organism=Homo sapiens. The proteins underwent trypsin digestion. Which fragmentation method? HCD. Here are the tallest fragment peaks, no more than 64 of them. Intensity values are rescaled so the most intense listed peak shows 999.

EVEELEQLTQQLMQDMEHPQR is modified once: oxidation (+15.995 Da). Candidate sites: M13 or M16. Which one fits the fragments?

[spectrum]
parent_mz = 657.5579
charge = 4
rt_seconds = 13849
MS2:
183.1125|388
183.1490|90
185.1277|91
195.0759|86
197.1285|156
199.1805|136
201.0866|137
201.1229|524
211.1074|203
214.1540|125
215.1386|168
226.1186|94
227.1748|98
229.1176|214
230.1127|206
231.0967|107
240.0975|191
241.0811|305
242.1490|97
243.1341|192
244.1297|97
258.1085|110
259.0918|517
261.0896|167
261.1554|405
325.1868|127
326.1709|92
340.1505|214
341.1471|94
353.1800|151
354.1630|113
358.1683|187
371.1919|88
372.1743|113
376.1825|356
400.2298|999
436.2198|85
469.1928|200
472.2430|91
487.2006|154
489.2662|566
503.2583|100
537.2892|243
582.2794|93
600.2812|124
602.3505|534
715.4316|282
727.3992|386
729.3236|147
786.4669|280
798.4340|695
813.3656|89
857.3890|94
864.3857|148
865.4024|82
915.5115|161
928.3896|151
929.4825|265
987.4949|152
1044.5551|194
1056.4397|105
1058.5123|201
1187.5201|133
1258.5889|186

The peptide is EVEELEQLTQQLMQDM[Oxidation]EHPQR, with the modification on M16. ion(s): y(6) at 813.3656, y(7) at 928.3896 and y(8) at 1056.4397 | fits: M16 | does not fit: M13.

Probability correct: 0.99
Assignments: 201.1229 = a(2) | 211.1074 = b(2)-H2O | 229.1176 = b(2) | 340.1505 = b(3)-H2O | 353.1800 = LEQ-H2O internal | 354.1630 = EEL-H2O internal | 358.1683 = TQQ internal | 371.1919 = LEQ internal | 372.1743 = EEL internal | 400.2298 = y(3) | 469.1928 = b(4)-H2O | 487.2006 = b(4) | 537.2892 = y(4) | 582.2794 = b(5)-H2O | 600.2812 = b(5) | 729.3236 = b(6) | 813.3656 = y(6) | 857.3890 = b(7) | 928.3896 = y(7) | 1056.4397 = y(8)